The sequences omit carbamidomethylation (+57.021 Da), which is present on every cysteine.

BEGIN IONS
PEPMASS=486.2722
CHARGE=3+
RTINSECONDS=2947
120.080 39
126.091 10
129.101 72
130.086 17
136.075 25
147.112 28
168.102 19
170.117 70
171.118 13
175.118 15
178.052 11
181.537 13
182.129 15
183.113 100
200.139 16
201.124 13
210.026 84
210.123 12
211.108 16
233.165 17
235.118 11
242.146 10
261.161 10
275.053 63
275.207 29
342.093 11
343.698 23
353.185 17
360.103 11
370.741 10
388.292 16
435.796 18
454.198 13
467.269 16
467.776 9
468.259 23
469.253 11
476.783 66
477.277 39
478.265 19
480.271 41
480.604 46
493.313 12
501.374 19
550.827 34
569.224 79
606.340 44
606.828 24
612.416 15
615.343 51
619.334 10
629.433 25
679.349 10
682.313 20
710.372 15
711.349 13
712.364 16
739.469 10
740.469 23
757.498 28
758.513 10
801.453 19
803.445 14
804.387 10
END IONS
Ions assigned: 147.11: y1, 275.21: y2, 388.29: y3, 501.37: y4, 629.43: y5, 757.50: y6, 435.80: y7++, 493.31: y8++, 550.83: y9++, 615.34: y10++, 129.10: y1-H2O, 130.09: y1-NH3, 612.42: y5-NH3, 740.47: y6-NH3, 370.74: y6-NH3++, 606.34: y10-H2O++, 606.83: y10-NH3++, 210.12: b2-H2O, 211.11: b2-NH3, 454.20: b4-H2O, 569.22: b5-H2O, 682.31: b6-H2O, 200.14: a2, 480.27: p-H2O+++, 480.60: p-NH3+++, 342.09: int(EDD-H2O), 360.10: int(EDD)
Possible identities:
- QVEDDIQQLLKK, probability 0.99
Mods: none | Monoisotopic mass: 1455.7933 Da | Explained intensity: 45% | Backbone bonds with an ion: 10 of 11 | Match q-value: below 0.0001 | Protein's organism: Homo sapiens | Observed mass: 1455.795 Da

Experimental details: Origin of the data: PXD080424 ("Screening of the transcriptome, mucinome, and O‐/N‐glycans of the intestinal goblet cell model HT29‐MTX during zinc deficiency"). The biological source of the sample is Homo sapiens. Protein digestion was performed with trypsin. Data were collected with HCD fragmentation on Orbitrap Eclipse.